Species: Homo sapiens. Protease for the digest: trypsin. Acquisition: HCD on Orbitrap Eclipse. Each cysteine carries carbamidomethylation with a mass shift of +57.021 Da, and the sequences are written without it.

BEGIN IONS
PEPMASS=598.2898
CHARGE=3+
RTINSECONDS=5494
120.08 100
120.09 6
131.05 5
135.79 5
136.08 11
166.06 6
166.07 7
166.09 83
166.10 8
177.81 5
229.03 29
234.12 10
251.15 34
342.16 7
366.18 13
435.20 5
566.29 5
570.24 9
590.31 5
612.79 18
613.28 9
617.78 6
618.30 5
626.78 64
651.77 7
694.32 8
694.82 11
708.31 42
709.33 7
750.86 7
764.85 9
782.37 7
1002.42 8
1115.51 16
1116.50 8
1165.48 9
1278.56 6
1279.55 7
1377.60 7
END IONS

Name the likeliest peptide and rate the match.
LHDSISEEGFHYLVF, almost certain, 99%

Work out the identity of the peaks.
ion	m/z
y1	166.09
b2	251.15
b3	366.18
b5	566.29
b7	782.37
b10	1115.51
b11^2	626.78
b12^2	708.31
b13^2	764.85
b4-H2O	435.20
b11-H2O^2	617.78
internal-GFH	342.16
Imm-F	120.08
Imm-Y	136.08

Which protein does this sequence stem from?
Calcium/calmodulin-dependent protein kinase type II subunit beta (CAMK2B, Q13554), residues 76 to 90; it is shared, with other genes numbering 2.

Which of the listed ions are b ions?
b2, b3, b5, b7, b10, b11, b12 and b13.